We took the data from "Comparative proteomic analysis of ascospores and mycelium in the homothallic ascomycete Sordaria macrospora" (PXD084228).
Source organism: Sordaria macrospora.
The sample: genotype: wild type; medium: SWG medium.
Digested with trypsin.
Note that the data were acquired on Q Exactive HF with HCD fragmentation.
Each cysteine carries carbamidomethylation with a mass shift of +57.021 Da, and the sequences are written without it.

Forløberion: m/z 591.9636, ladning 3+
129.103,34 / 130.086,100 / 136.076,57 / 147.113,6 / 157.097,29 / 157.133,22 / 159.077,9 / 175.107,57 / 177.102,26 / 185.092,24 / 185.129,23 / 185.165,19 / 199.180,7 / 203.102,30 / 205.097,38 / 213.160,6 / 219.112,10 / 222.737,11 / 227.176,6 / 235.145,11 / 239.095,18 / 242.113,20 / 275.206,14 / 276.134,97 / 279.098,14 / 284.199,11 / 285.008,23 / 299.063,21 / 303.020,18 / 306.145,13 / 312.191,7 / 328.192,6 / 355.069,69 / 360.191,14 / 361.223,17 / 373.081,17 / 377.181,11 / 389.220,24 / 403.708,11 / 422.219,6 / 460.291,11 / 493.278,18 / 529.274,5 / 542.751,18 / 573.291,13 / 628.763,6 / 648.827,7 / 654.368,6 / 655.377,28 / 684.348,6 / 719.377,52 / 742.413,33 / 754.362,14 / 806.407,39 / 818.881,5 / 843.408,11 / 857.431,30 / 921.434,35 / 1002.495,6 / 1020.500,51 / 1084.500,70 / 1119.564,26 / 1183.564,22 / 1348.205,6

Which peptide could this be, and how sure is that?
TTGFALVYDSPEAM(ox)KK (confident)

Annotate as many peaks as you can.
- 129.103: y1-H2O
- 130.086: y1-NH3
- 136.076: Imm-Y
- 147.113: y1
- 157.133: internal AL-CO
- 159.077: internal TG
- 175.107: a2
- 177.102: internal GF-CO
- 185.092: b2-H2O
- 185.129: internal AL
- 185.165: internal LV-CO
- 203.102: b2
- 205.097: internal GF
- 213.160: internal LV
- 219.112: internal FA
- 242.113: b3-H2O
- 275.206: y2
- 276.134: internal GFA
- 279.098: internal YD
- 284.199: internal ALV
- 306.145: internal TGF
- 328.192: y6-CH4SO^2
- 360.191: y6^2
- 377.181: internal TGFA
- 389.220: internal GFAL
- 403.708: y7^2
- 493.278: y4
- 542.751: y9^2
- 648.827: y11^2
- 655.377: y6-CH4SO
- 684.348: y12^2
- 719.377: y6
- 742.413: y7-CH4SO
- 806.407: y7
- 857.431: y8-CH4SO
- 921.434: y8
- 1020.500: y9-CH4SO
- 1084.500: y9
- 1119.564: y10-CH4SO
- 1183.564: y10

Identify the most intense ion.
m/z 130.086 is assigned as y1-NH3, that is, the last residue (K), charge 1+ after loss of ammonia.

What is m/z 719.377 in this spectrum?
At m/z 719.377: y6, corresponding to the last 6 residues (PEAMKK), charge 1+.

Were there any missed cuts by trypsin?
missed=1; after K15.

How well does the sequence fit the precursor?
The calculated m/z is 591.9624, so the error is +2.0 ppm.